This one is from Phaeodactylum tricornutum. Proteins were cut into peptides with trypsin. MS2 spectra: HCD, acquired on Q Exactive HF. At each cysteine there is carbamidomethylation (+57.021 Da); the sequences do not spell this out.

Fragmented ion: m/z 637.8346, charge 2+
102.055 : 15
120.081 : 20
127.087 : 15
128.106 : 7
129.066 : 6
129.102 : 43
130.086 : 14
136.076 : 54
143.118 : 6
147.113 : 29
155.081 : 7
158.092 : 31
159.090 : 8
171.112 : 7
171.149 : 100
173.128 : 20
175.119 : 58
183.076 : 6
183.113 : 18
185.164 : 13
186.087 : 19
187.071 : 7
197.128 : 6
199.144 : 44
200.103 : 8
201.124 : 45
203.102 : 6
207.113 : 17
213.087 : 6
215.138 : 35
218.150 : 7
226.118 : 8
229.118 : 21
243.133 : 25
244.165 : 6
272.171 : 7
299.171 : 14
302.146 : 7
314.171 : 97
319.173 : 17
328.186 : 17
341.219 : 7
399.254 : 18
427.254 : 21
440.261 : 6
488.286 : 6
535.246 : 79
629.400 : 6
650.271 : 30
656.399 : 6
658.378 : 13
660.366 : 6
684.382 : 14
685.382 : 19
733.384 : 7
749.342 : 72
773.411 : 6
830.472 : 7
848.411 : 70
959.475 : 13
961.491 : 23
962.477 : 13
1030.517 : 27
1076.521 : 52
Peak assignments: {"y1 +R": 175.119, "y3 +SG": 319.173, "y5 +SE": 535.246, "y6 +D": 650.271, "y7 +V": 749.342, "y8 +V": 848.411, "y9 +I": 961.491, "y10 +D": 1076.521, "b2 +VV": 199.144, "b3 +D": 314.171, "b4 +I": 427.254, "y1-NH3": 158.092, "y3-NH3": 302.146, "a2": 171.149, "int(DI-CO)": 201.124, "int(DI)": 229.118, "int(VDI)": 328.186, "Imm-E": 102.055}
Ranked matches:
* VVDIVVDSESGR (prob. 99%)
Modifications: none; Elemental formula: C53H91N15O21; Calculated monoisotopic mass: 1273.6514 Da; Precursor error: +2.5 ppm; Intensity explained: 56%; Bonds covered: 8 of 11; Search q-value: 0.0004; Precursor neutral mass: 1273.655 Da